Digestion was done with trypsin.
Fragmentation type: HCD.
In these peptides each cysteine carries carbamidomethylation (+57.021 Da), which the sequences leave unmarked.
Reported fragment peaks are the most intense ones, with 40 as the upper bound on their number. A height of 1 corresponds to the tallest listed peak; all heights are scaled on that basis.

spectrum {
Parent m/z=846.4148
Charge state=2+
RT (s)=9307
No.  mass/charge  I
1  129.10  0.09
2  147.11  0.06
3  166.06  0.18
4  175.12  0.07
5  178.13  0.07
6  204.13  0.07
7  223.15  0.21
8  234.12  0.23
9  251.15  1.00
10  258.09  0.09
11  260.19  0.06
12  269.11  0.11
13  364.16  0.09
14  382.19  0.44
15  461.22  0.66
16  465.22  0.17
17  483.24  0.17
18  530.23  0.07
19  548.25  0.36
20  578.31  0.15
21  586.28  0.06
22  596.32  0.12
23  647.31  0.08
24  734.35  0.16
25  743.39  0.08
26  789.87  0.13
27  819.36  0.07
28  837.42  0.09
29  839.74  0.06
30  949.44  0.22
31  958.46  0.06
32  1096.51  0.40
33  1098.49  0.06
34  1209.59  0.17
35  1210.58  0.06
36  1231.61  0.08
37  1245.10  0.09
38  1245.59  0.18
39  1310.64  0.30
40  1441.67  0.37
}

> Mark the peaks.
147.11,y1 +K
204.13,y2 +G
364.16,y3 +C
461.22,y4 +P
548.25,y5 +S
647.31,y6 +V
734.35,y7 +S
949.44,y9 +SQ
1096.51,y10 +F
1209.59,y11 +I
1310.64,y12 +T
1441.67,y13 +M
789.87,y14 2+ +H
251.15,b2 +LH
382.19,b3 +M
483.24,b4 +T
596.32,b5 +I
743.39,b6 +F
1231.61,b11
129.10,y1-H2O
530.23,y5-H2O
465.22,b4-H2O
578.31,b5-H2O
223.15,a2
258.09,int PC
269.11,int HM

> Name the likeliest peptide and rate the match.
LHMTIFSQSVSPCGK (almost certain)

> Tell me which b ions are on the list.
b2, b3, b4, b5, b6 and b11.

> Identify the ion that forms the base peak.
That peak, m/z 251.15, is b2: the first 2 residues (LH), charge 1+.

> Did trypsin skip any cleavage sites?
No missed sites.